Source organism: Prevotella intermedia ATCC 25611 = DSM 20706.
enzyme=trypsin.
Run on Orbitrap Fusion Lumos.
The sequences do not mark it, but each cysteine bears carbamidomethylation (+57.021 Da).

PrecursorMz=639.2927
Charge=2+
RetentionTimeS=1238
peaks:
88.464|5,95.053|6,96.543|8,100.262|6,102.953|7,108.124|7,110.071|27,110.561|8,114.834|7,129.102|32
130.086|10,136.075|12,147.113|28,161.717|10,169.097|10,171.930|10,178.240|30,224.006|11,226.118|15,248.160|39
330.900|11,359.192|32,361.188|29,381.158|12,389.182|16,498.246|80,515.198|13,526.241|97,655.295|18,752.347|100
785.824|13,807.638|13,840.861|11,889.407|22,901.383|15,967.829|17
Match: KD(-h2o)YHPYDETK
Estimated confidence: 70%
Also possible: anything else (30%)
Neutral mass: 1276.571 Da
Peak annotations: Imm-H = 110.071 | y1-H2O+ = 129.102 | y1-NH3+ = 130.086 | Imm-Y = 136.075 | y1+ = 147.113 | b2+ = 226.118 | y2+ = 248.160 | y3-H2O+ = 359.192 | a3+ = 361.188 | b3+ = 389.182 | a4+ = 498.246 | b4+ = 526.241 | y5+ = 655.295 | y6+ = 752.347 | y7+ = 889.407 | b7+ = 901.383